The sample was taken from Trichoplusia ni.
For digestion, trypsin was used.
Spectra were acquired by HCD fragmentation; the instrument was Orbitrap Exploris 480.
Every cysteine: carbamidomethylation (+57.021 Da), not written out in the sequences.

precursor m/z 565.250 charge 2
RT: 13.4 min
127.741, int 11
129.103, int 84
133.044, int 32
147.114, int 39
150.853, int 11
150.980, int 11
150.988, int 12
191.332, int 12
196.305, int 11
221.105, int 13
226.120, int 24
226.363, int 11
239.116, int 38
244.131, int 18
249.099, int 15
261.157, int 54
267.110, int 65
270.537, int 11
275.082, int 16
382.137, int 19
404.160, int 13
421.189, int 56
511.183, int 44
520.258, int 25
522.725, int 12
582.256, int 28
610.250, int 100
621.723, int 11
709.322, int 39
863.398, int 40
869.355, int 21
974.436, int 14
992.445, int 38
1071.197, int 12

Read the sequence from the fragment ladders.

Precursor at m/z 565.250 and 2+, hence neutral mass 1128.485 Da.

Reading from the C-terminal end, the y series starts at water plus a proton (19.018):
y1 147.114: +128.096 = K
y2 261.157: +114.043 = N
y3 421.189: +160.032 = C(+57.02)
y4 520.258: +99.069 = V
y? 863.398: +343.140 = residues not identified by this step
y? 992.445: +129.047 = E
From the end of the y ladder to the whole peptide (MH+): 137.05 = H

b series from the N-terminal end, starting value H+ (1.007):
b2 267.110: +266.103 = maybe E + H; order not shown
b3 382.137: +115.027 = D
b4 511.183: +129.046 = E
b5 610.250: +99.067 = V
b6 709.322: +99.072 = V
b7 869.355: +160.033 = C(+57.02)
Last b -> MH+ - H2O (whole peptide): 242.13 = maybe E + L/I, or K + N; order not shown

The spectrum matches HEDEVVCNK, whose calculated mass is 1128.487 Da.

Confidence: almost certain, 99%
Identified fragments:
ion	m/z
b5+	610.250
y1-H2O+	129.103
b2+	267.110
y3+	421.189
y2+	261.157
b4+	511.183
y7+	863.398
y1+	147.114
b6+	709.322
a2+	239.116
y8+	992.445
immonium C(cam)	133.044
a5+	582.256
y4+	520.258
b7+	869.355
b3+	382.137
y2-NH3+	244.131
int CN	275.082
b2-H2O+	249.099
y8-H2O+	974.436
y3-NH3+	404.160